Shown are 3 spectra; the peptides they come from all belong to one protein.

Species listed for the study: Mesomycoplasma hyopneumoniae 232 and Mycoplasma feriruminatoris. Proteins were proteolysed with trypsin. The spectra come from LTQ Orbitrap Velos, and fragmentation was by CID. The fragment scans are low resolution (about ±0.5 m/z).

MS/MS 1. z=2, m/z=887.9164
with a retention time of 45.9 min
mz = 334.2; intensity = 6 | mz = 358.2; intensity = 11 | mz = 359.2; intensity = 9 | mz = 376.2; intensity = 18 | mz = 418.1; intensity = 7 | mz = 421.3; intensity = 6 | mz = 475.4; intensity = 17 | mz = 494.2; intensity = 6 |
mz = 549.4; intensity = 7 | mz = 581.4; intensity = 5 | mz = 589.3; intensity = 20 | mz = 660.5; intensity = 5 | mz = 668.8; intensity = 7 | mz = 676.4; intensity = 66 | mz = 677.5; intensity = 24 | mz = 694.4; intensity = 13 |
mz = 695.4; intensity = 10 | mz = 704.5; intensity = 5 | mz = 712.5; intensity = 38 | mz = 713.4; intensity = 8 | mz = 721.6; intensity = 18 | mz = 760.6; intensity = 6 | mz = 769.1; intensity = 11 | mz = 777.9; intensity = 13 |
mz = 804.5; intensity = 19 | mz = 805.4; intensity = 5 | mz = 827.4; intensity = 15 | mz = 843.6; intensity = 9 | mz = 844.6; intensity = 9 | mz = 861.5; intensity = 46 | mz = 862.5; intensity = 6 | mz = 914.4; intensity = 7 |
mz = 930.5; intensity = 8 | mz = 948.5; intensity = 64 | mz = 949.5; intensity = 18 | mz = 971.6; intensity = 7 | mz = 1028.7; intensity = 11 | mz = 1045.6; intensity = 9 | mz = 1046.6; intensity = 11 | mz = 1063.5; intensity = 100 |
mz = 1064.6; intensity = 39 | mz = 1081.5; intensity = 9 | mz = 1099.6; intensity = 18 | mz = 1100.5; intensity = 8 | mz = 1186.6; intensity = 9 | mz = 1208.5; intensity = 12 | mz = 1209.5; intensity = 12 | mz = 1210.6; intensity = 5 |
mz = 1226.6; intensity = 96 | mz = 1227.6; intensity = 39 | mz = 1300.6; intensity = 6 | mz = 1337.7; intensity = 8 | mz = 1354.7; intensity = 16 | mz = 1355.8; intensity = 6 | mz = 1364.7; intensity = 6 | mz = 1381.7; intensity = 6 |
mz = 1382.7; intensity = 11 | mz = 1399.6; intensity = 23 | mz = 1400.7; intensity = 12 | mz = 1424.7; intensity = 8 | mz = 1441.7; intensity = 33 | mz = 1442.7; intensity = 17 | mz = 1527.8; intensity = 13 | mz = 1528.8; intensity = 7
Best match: GYISQYDSGQSNVQTK, 99%
Peak labels: 376.2 y3 | 475.4 y4 | 589.3 y5 | 676.4 y6 | 804.5 y7 | 861.5 y8 | 948.5 y9 | 1063.5 y10 | 1226.6 y11 | 1354.7 y12 | 1441.7 y13 | 721.6 y13(2+) | 777.9 y14(2+) | 334.2 b3 | 421.3 b4 | 549.4 b5 | 712.5 b6 | 827.4 b7 | 914.4 b8 | 971.6 b9 | 1099.6 b10 | 1186.6 b11 | 1300.6 b12 | 1399.6 b13 | 1527.8 b14 | 358.2 y3-H2O | 930.5 y9-H2O | 1045.6 y10-H2O | 1046.6 y10-NH3 | 1208.5 y11-H2O | 1337.7 y12-NH3 | 1424.7 y13-NH3 | 769.1 y14-H2O(2+) | 694.4 b6-H2O | 1081.5 b10-H2O | 1381.7 b13-H2O | 677.5 y6 isotope | 713.4 b6 isotope | 805.4 y7 isotope | 862.5 y8 isotope | 949.5 y9 isotope | 1064.6 y10 isotope | 1100.5 b10 isotope | 1209.5 y11-H2O isotope | 1227.6 y11 isotope | 1355.8 y12 isotope | 1400.7 b13 isotope | 1442.7 y13 isotope | 1528.8 b14 isotope

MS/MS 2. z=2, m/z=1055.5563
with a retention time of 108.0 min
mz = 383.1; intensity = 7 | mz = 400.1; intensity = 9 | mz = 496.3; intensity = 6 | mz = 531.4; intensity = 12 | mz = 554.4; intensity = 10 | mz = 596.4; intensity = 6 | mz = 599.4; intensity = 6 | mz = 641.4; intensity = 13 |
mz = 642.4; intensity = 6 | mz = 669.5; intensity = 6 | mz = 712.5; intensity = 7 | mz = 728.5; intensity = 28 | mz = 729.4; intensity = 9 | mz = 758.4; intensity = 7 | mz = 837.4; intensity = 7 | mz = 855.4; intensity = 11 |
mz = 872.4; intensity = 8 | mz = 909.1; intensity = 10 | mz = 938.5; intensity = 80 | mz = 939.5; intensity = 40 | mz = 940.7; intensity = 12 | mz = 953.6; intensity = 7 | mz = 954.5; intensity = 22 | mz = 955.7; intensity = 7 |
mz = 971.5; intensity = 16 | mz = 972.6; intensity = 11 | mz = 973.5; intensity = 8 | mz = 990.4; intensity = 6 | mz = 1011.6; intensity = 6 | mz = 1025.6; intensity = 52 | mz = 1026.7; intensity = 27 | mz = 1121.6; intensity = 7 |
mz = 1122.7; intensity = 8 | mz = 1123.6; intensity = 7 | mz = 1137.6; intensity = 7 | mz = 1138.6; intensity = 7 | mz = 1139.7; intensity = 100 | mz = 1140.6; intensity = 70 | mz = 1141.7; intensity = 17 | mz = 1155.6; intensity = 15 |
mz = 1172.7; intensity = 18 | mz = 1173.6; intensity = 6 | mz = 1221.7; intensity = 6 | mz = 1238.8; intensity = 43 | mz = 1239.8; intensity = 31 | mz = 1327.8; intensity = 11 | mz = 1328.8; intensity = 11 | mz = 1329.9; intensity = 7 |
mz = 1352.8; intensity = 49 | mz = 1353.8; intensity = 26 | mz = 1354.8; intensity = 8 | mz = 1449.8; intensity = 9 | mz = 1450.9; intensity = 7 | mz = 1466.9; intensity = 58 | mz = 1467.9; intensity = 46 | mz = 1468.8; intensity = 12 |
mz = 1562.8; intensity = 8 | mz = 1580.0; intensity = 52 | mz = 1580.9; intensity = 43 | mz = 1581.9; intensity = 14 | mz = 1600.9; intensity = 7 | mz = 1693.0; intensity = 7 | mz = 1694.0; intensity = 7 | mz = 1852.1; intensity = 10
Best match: MQSAILNNVNSPLSSFFLK, 99%
Peak labels: 554.4 y4 | 641.4 y5 | 728.5 y6 | 938.5 y8 | 1025.6 y9 | 1139.7 y10 | 1238.8 y11 | 1352.8 y12 | 1466.9 y13 | 1580.0 y14 | 1693.0 y15 | 531.4 b5 | 758.4 b7 | 872.4 b8 | 971.5 b9 | 1172.7 b11 | 1121.6 y10-H2O | 1122.7 y10-NH3 | 1221.7 y11-NH3 | 1449.8 y13-NH3 | 1562.8 y14-NH3 | 400.1 b4-H2O | 855.4 b8-NH3 | 953.6 b9-H2O | 954.5 b9-NH3 | 1155.6 b11-NH3 | 642.4 y5 isotope | 729.4 y6 isotope | 939.5 y8 isotope | 972.6 b9 isotope | 1026.7 y9 isotope | 1123.6 y10-NH3 isotope | 1140.6 y10 isotope | 1173.6 b11 isotope | 1239.8 y11 isotope | 1353.8 y12 isotope | 1450.9 y13-NH3 isotope | 1467.9 y13 isotope | 1580.9 y14 isotope | 1694.0 y15 isotope

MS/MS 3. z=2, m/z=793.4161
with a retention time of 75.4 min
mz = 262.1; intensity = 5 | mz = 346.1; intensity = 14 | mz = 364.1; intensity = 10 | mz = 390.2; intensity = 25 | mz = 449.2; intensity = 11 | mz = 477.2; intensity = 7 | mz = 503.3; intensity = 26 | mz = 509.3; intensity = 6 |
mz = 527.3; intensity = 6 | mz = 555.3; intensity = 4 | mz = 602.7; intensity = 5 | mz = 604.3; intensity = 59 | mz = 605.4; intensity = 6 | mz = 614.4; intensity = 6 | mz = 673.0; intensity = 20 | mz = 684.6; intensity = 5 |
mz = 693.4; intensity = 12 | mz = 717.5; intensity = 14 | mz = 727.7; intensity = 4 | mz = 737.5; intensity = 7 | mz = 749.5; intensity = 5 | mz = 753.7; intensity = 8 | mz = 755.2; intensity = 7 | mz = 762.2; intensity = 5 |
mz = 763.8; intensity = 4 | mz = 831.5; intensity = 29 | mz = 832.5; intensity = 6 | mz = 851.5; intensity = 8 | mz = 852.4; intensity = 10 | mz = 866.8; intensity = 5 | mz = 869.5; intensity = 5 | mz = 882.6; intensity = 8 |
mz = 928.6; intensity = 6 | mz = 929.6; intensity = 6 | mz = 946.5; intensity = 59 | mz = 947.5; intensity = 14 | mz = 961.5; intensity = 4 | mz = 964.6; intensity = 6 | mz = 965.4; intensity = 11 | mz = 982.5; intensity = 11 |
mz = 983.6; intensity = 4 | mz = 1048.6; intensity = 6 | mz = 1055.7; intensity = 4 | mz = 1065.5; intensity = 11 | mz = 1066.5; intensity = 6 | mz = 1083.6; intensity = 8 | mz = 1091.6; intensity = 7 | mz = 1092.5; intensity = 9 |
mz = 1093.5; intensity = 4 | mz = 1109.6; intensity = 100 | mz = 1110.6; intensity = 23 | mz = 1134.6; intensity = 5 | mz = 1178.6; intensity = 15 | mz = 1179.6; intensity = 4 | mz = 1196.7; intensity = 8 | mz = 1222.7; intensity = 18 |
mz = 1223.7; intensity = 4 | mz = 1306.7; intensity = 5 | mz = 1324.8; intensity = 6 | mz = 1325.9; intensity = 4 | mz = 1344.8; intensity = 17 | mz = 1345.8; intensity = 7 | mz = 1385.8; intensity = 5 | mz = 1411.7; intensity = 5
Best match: ISYIYDNLTIQSR, 99%
Peak labels: 262.1 y2 | 390.2 y3 | 503.3 y4 | 604.3 y5 | 717.5 y6 | 831.5 y7 | 946.5 y8 | 1109.6 y9 | 555.3 y9(2+) | 1222.7 y10 | 1385.8 y11 | 693.4 y11(2+) | 364.1 b3 | 477.2 b4 | 869.5 b7 | 982.5 b8 | 1083.6 b9 | 1196.7 b10 | 1324.8 b11 | 1411.7 b12 | 928.6 y8-H2O | 1091.6 y9-H2O | 1092.5 y9-NH3 | 346.1 b3-H2O | 851.5 b7-H2O | 852.4 b7-NH3 | 964.6 b8-H2O | 965.4 b8-NH3 | 1065.5 b9-H2O | 1178.6 b10-H2O | 1306.7 b11-H2O | 449.2 a4 | 605.4 y5 isotope | 832.5 y7 isotope | 947.5 y8 isotope | 983.6 b8 isotope | 1093.5 y9-NH3 isotope | 1110.6 y9 isotope | 1223.7 y10 isotope | 1325.9 b11 isotope

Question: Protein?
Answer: DNA polymerase III, beta chain (dnaN, Q602E8, Mesomycoplasma hyopneumoniae).

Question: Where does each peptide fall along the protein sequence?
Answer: MQSAILNNVNSPLSSFFLK (17-35), ISYIYDNLTIQSR (220-232), GYISQYDSGQSNVQTK (291-306).

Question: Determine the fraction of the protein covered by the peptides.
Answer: 48 of its 378 residues (13%).